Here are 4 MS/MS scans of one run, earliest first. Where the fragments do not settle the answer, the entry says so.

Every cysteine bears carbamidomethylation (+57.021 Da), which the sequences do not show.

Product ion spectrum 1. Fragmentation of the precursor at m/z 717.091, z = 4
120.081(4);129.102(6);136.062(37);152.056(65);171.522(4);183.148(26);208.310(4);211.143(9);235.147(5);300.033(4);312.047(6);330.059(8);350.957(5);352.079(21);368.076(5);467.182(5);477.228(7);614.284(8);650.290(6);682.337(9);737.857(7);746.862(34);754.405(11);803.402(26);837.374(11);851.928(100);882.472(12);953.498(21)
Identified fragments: y4 = 477.228, y5 = 614.284, y13(2+) = 682.337, y14(2+) = 746.862, y15(2+) = 803.402, y16(2+) = 851.928, y1-H2O = 129.102, y14-H2O(2+) = 737.857, int PL-CO = 183.148, int PL = 211.143
Best candidate: STSPQGLDS[+79.9663]PLPLEGSGAHQVLHNESK
ID confidence: 0.25
Not ruled out: STS[+79.9663]PQGLDSPLPLEGSGAHQVLHNESK - 0.20; S[+79.9663]TSPQGLDSPLPLEGSGAHQVLHNESK - 0.10
The fragments leave the site open.

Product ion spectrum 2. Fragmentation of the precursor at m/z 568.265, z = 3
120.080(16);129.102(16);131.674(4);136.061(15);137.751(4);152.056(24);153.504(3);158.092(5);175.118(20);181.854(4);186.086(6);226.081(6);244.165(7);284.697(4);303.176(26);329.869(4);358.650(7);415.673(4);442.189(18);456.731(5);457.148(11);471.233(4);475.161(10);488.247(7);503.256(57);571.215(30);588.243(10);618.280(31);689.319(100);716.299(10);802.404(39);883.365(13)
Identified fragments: y1 = 175.118, y2 = 303.176, y4 = 503.256, y5 = 618.280, y6 = 689.319, y7 = 802.404, b4 = 475.161, b5 = 588.243, b6 = 716.299, y1-NH3 = 158.092, b4-H2O = 457.148, b5-NH3 = 571.215, b8-H2O = 883.365, int NA = 186.086
Best candidate: QCAN[+0.9840]LQNAIADAEQR
ID confidence: 0.85
Not ruled out: Q[+0.9840]CANLQNAIADAEQR - 0.15
The fragments leave the site open.
Protein match: Keratin, type II cytoskeletal 5 (KRT5, P13647)

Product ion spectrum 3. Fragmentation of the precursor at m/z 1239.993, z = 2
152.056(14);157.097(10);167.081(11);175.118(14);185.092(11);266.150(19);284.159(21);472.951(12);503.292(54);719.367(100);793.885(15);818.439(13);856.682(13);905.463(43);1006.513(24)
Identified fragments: y1 = 175.118, y4 = 503.292, y6 = 719.367, y7 = 818.439, y8 = 905.463, y9 = 1006.513, b2 = 185.092, b3 = 284.159, b2-H2O = 167.081, b3-H2O = 266.150, a2 = 157.097
Best candidate: PSVFGNDS[+79.9663]DDDDETSVSESLQR
ID confidence: 0.80
Not ruled out: PS[+79.9663]VFGNDSDDDDETSVSESLQR - 0.05
The fragments leave the site open.
Protein match: Nuclear speckle splicing regulatory protein 1 (NSRP1, Q9H0G5)

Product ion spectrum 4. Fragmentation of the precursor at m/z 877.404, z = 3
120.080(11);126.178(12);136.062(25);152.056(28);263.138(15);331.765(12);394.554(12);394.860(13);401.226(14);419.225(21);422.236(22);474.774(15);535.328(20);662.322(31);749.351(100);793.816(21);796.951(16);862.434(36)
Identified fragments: y7(2+) = 422.236, b2 = 263.138, immonium F = 120.080
Best candidate: YVPNMNGYTEAWCLSFNQHLGK isolated at M+1
ID confidence: 0.55
Not ruled out: QHETQKCDGSVEKKPDTNENSAK - 0.05
Another sequence also explains some of the peaks.

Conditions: Species sampled: Homo sapiens. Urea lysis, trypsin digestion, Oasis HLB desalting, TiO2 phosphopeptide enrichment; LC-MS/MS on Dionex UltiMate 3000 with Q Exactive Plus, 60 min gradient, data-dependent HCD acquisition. Sample conditions: material: cancer cell line. Enzymatic digestion was performed using trypsin. Instrument: Q Exactive Plus.